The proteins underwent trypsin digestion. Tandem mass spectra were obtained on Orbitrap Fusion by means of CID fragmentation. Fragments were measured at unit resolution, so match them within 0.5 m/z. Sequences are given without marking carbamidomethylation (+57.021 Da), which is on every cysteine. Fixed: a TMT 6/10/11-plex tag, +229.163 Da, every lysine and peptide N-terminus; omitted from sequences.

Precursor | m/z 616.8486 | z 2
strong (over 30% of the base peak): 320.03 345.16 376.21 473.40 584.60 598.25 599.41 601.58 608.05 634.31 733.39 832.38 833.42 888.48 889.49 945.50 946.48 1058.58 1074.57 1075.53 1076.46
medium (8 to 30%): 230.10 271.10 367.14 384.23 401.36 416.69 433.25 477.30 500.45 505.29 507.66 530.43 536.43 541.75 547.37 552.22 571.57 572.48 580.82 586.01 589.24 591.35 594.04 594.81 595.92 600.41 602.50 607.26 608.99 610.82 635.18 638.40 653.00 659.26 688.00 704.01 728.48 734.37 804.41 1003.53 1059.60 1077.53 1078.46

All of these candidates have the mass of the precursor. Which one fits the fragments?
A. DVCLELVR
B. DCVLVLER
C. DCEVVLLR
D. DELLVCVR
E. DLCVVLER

Option: C; peptide: DCEVVLLR.

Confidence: 99%
Fragment ions:
- b1, 345.16
- y3-NH3, 384.23
- y3, 401.36
- a2, 477.30
- y4, 500.45
- b2, 505.29
- y5, 599.41
- y5 iso1, 600.41
- precursor-H2O^2, 608.05
- b3, 634.31
- b3 iso1, 635.18
- y6, 728.48
- b4, 733.39
- b4 iso1, 734.37
- a5, 804.41
- b5, 832.38
- b5 iso1, 833.42
- y7, 888.48
- y7 iso1, 889.49
- b6, 945.50
- b6 iso1, 946.48
- b7, 1058.58
- b7 iso1, 1059.60